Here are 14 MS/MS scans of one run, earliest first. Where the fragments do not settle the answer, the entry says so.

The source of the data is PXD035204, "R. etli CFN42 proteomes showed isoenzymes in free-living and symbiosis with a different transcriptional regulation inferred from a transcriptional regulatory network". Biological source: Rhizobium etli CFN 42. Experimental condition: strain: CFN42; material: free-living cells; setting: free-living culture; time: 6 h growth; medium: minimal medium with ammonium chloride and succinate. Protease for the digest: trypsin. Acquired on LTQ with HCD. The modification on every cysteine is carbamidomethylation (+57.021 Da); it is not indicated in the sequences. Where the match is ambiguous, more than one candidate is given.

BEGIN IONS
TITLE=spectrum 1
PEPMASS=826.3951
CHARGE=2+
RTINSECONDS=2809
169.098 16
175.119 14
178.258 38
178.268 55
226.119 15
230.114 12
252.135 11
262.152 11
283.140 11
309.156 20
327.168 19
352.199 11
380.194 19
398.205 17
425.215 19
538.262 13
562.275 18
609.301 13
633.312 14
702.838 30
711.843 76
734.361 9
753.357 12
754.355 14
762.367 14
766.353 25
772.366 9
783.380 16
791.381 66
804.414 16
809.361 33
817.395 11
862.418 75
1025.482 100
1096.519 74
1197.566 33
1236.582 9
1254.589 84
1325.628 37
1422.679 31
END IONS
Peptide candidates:
  AGTPAGTAYAGTAHYSR - 99%
PTMs: none
Elemental formula: C71H106N22O24
Calculated monoisotopic mass: 1650.7750 Da
Bond coverage: 15 of 16
Ion assignments: y1 at 175.119, y2 at 262.152, y3 at 425.215, y4 at 562.275, y5 at 633.312, y6 at 734.361, y7 at 791.381, y8 at 862.418, y9 at 1025.482, y10 at 1096.519, y11 at 1197.566, y12 at 1254.589, y13 at 1325.628, y14 at 1422.679, y14^2 at 711.843, y15^2 at 762.367, b3 at 230.114, b4 at 327.168, b5 at 398.205, y12-18 at 1236.582, y14-18^2 at 702.838, y15-18^2 at 753.357, b4-18 at 309.156, b5-18 at 380.194, b7-18 at 538.262, b8-18 at 609.301, b9-18 at 772.366, precursor-18^2 at 817.395, int(PA) at 169.098, int(PAG) at 226.119

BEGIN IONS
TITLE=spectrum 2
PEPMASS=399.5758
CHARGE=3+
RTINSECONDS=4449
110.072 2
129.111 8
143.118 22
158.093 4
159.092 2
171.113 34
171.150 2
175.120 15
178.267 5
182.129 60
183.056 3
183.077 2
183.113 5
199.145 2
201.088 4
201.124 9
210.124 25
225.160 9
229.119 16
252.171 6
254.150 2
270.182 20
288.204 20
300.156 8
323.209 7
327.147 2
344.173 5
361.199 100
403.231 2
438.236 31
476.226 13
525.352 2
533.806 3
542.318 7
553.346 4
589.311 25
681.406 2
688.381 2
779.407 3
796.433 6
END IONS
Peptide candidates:
  LSRPVQLDLR - 90%
PTMs: none
Elemental formula: C52H93N17O15
Calculated monoisotopic mass: 1195.7037 Da
Bond coverage: 7 of 9
Ion assignments: y1 at 175.120, y2 at 288.204, y3 at 403.231, y9^2 at 542.318, b2 at 201.124, b5 at 553.346, b6 at 681.406, y1-17 at 158.093, y9-17^2 at 533.806, b2-18 at 183.113, a5 at 525.352

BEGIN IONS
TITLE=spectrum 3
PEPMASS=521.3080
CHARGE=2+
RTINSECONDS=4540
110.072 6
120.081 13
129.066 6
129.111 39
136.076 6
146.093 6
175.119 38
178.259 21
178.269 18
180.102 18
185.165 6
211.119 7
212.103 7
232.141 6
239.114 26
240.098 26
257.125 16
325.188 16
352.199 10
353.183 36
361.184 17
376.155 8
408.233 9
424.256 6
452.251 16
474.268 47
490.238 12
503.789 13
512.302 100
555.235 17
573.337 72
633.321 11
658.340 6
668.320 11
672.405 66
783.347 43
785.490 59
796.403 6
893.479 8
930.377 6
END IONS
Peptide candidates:
  QQIVVIADR - 99%
PTMs: none
Elemental formula: C45H80N14O14
Calculated monoisotopic mass: 1040.5978 Da
Bond coverage: 6 of 8
Ion assignments: y1 at 175.119, y3 at 361.184, y4 at 474.268, y5 at 573.337, y6 at 672.405, y7 at 785.490, b2 at 257.125, b2-18 at 239.114, b2-17 at 240.098, b3-18 at 352.199, b3-17 at 353.183, b4-17 at 452.251, precursor-18^2 at 512.302
Likely co-fragmented peptide: LM(+15.99)DLGCYR, 2+, precursor 522.24. Ions: b3 at 376.155, y4 at 555.235, y5 at 668.320, y6 at 783.347, y7 at 930.377

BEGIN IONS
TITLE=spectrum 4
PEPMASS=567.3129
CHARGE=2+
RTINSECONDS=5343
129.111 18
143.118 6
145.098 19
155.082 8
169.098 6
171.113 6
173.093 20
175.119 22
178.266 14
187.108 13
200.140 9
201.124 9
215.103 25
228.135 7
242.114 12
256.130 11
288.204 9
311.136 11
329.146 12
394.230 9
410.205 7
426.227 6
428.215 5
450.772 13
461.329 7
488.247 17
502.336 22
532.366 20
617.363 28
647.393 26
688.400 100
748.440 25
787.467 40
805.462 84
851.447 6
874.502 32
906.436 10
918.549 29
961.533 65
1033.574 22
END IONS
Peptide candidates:
  ATSSVADTLLR - 99%
PTMs: none
Elemental formula: C47H84N14O18
Calculated monoisotopic mass: 1132.6088 Da
Bond coverage: 8 of 10
Ion assignments: y1 at 175.119, y2 at 288.204, y4 at 502.336, y5 at 617.363, y6 at 688.400, y7 at 787.467, y8 at 874.502, y9 at 961.533, b2 at 173.093, b2-18 at 155.082, b3-18 at 242.114, b4-18 at 329.146, b5-18 at 428.215, a2 at 145.098, int(VA-28) at 143.118, int(SV-18) at 169.098, int(VA) at 171.113, int(SV) at 187.108

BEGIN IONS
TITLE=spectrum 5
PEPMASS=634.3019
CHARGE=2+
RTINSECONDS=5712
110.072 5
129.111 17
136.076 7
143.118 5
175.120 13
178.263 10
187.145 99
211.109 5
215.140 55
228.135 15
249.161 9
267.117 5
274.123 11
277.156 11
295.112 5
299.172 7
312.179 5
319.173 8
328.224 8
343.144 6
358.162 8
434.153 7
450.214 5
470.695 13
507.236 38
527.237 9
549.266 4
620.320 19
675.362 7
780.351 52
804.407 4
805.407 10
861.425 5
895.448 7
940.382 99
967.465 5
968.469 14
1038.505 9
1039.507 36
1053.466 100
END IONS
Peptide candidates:
  TIICCIGMGSR - 99%
PTMs: only the fixed ones
Elemental formula: C50H90N16O16S3
Calculated monoisotopic mass: 1266.5883 Da
Bond coverage: 8 of 10
Ion assignments: y1 at 175.120, y3 at 319.173, y4 at 450.214, y5 at 507.236, y6 at 620.320, y7 at 780.351, y8 at 940.382, y8^2 at 470.695, y9 at 1053.466, y9^2 at 527.237, b2 at 215.140, b3 at 328.224, a2 at 187.145, int(IC) at 274.123, int(ICC) at 434.153
Likely co-fragmented peptide: VQAYEGVCIAR, 2+, precursor 633.32. Ions: b2 at 228.135, b3 at 299.172, y6 at 675.362, y7 at 804.407, y8 at 967.465, y9 at 1038.505

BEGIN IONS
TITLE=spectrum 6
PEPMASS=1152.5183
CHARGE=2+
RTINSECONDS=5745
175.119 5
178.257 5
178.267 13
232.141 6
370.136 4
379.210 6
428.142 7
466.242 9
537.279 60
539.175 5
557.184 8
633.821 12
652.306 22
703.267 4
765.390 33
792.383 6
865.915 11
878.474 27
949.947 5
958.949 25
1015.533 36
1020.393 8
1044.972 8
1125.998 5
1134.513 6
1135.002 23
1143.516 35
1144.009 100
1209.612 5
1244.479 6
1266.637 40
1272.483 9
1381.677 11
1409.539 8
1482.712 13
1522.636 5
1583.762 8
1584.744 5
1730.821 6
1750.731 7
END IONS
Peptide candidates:
  QSGDGEFTTDGGHHIIDASFGR - 99%
PTMs: none
Elemental formula: C97H142N30O36
Calculated monoisotopic mass: 2303.0203 Da
Bond coverage: 16 of 21
Ion assignments: y1 at 175.119, y2 at 232.141, y3 at 379.210, y4 at 466.242, y5 at 537.279, y6 at 652.306, y7 at 765.390, y8 at 878.474, y9 at 1015.533, y11 at 1209.612, y12 at 1266.637, y12^2 at 633.821, y14 at 1482.712, y15 at 1583.762, y15^2 at 792.383, y16 at 1730.821, y16^2 at 865.915, y18^2 at 958.949, y20^2 at 1044.972, y18-18^2 at 949.947, b4-18 at 370.136, b5-17 at 428.142, b6-17 at 557.184, b7-18 at 703.267, b10-18 at 1020.393, b13-17 at 1272.483, b14-17 at 1409.539, b17-17 at 1750.731, precursor-18^2 at 1143.516, precursor-17^2 at 1144.009

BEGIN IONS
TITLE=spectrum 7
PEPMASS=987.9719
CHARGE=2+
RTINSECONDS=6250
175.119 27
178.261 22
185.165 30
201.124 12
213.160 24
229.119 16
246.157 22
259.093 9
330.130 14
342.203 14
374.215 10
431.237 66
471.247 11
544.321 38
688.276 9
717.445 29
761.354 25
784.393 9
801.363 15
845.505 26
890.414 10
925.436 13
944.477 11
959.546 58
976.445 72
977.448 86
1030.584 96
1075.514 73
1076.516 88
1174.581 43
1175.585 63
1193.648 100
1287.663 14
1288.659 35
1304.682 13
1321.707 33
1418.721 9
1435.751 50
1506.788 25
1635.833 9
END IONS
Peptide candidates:
  DLTDDQLVVSQGQENSAR - 90%
PTMs: none
Elemental formula: C79H131N25O34
Calculated monoisotopic mass: 1973.9290 Da
Bond coverage: 8 of 17
Ion assignments: y1 at 175.119, y2 at 246.157, y7 at 761.354, y9 at 976.445, y10 at 1075.514, y11 at 1174.581, y12 at 1287.663, b2 at 229.119, b6 at 688.276, b7 at 801.363, a2 at 201.124, y9 isotope at 977.448, y10 isotope at 1076.516

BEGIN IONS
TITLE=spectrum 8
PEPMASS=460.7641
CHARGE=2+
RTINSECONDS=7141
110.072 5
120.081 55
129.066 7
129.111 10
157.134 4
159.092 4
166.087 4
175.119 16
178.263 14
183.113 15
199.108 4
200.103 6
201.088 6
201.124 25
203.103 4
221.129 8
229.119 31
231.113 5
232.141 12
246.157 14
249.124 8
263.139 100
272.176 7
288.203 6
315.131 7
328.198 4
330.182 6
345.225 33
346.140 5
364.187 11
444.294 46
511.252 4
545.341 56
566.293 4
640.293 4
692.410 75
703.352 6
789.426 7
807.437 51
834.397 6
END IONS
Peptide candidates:
  LDFTVIGR - 99%
PTMs: none
Elemental formula: C42H69N11O12
Calculated monoisotopic mass: 919.5127 Da
Bond coverage: 7 of 7
Ion assignments: y1 at 175.119, y2 at 232.141, y3 at 345.225, y4 at 444.294, y5 at 545.341, y6 at 692.410, y7 at 807.437, b2 at 229.119, y3-17 at 328.198, y7-18 at 789.426, a2 at 201.124, int(FT-28) at 221.129, int(FT-18) at 231.113, int(FT) at 249.124, immonium F at 120.081

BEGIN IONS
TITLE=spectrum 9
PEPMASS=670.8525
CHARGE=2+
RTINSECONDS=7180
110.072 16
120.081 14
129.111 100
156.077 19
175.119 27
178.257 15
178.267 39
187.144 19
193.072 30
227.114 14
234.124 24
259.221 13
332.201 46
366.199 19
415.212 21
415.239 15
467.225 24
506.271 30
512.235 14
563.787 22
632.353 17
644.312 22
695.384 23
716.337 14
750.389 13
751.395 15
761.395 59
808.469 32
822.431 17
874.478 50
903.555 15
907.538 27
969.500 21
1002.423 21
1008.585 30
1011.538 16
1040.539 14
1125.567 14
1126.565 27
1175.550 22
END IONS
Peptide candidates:
  TLDHIEAWLSR - 99%
PTMs: none
Elemental formula: C60H93N17O18
Calculated monoisotopic mass: 1339.6884 Da
Bond coverage: 6 of 10
Ion assignments: y1 at 175.119, y5 at 632.353, y6 at 761.395, y7 at 874.478, y8 at 1011.538, y8^2 at 506.271, y9 at 1126.565, y9^2 at 563.787, b4 at 467.225, a2 at 187.144, immonium H at 110.072

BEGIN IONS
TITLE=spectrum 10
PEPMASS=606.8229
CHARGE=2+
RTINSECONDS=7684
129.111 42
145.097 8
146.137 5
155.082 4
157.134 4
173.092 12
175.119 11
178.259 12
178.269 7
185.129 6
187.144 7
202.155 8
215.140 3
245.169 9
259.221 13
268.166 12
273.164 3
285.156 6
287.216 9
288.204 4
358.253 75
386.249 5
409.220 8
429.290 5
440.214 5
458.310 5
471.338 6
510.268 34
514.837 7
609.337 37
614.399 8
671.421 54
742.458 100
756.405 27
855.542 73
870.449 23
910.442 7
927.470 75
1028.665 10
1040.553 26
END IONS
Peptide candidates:
  ATLGNFVTSFR - 99%
PTMs: none
Elemental formula: C55H85N15O16
Calculated monoisotopic mass: 1211.6299 Da
Bond coverage: 8 of 10
Ion assignments: y1 at 175.119, y3 at 409.220, y4 at 510.268, y5 at 609.337, y6 at 756.405, y7 at 870.449, y8 at 927.470, y9 at 1040.553, b2 at 173.092, y8-17 at 910.442, b2-18 at 155.082, b3-18 at 268.166, b5-17 at 440.214, a2 at 145.097, int(LGN) at 285.156

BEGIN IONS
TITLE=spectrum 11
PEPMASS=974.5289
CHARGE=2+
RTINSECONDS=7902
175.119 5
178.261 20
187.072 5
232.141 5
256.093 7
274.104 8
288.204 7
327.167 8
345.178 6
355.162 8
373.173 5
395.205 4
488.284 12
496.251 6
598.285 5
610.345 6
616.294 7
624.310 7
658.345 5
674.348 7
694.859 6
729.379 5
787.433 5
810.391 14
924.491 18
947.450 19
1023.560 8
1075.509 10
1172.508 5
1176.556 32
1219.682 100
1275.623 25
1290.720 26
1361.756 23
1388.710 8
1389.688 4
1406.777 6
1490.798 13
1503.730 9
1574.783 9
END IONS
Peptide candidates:
  IGSSLEAAPVVHIADAELR - 99%
PTMs: none
Elemental formula: C85H142N24O28
Calculated monoisotopic mass: 1947.0425 Da
Bond coverage: 12 of 18
Ion assignments: y1 at 175.119, y2 at 288.204, y4 at 488.284, y6 at 674.348, y7 at 787.433, y8 at 924.491, y9 at 1023.560, y11 at 1219.682, y11^2 at 610.345, y12 at 1290.720, y13 at 1361.756, y14 at 1490.798, b4 at 345.178, b7 at 658.345, b8 at 729.379, b4-18 at 327.167
Likely co-fragmented peptide: GESVADIVTQHWQTYGR, 2+, precursor 973.97. Ions: b2 at 187.072, y2 at 232.141, b3 at 274.104, b4 at 373.173, y3 at 395.205, y4 at 496.251, y5 at 624.310, y6 at 810.391, y7 at 947.450, y8 at 1075.509, y9 at 1176.556, y10 at 1275.623, y11 at 1388.710, y12 at 1503.730, y13 at 1574.783

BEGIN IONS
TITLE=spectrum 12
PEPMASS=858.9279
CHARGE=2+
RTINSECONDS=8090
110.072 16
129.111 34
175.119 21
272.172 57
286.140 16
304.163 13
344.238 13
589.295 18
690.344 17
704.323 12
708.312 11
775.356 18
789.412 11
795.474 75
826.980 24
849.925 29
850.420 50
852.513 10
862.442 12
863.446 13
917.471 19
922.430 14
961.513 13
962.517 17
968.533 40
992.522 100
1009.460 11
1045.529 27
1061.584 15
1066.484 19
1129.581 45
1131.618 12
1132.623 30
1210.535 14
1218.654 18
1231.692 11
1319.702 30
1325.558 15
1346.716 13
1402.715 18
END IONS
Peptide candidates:
  QWSSVHPEFSFLPR - 90%
PTMs: none
Elemental formula: C81H113N21O21
Calculated monoisotopic mass: 1715.8420 Da
Bond coverage: 5 of 13
Ion assignments: y1 at 175.119, y2 at 272.172, y8 at 992.522, y9 at 1129.581, y12 at 1402.715, b6-17 at 708.312, precursor-18^2 at 849.925, precursor-17^2 at 850.420, immonium H at 110.072

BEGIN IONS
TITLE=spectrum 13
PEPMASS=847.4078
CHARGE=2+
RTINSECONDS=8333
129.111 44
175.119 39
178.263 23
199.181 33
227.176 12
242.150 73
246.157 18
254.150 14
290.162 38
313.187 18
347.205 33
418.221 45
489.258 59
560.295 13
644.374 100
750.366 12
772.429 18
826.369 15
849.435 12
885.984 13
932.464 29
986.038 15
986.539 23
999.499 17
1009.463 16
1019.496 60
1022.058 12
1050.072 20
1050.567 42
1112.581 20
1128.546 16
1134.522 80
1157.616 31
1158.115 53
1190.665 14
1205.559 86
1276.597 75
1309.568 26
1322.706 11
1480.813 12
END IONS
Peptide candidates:
  ITGLGDQCVEIAMMR - 90%
PTMs: only the fixed ones
Elemental formula: C69H120N20O23S3
Calculated monoisotopic mass: 1692.7997 Da
Bond coverage: 5 of 14
Ion assignments: y1 at 175.119, y6 at 750.366, y7 at 849.435, y8 at 1009.463, y11 at 1309.568, b3-18 at 254.150

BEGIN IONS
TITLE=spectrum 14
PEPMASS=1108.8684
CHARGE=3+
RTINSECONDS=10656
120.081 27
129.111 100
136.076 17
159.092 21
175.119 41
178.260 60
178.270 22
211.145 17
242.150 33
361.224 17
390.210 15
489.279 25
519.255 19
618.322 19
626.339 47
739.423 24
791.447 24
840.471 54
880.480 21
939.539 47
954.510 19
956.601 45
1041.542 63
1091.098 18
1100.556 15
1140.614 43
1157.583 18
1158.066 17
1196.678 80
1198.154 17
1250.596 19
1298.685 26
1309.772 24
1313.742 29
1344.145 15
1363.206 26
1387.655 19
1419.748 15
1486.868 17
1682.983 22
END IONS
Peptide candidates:
  AGLFYSWWDDGLSGETDDIGSIVTLHNSIR - 55%
  AGLFYSWWDDGLSGETDDIGSIVTLHNSLR - 35%
Ion assignments for the first candidate: y1 at 175.119, y4 at 489.279, y5 at 626.339, y6 at 739.423, y7 at 840.471, y8 at 939.539, y11 at 1196.678, y12 at 1309.772, y23^2 at 1250.596, b3 at 242.150, immonium F at 120.081, immonium Y at 136.076, immonium W at 159.092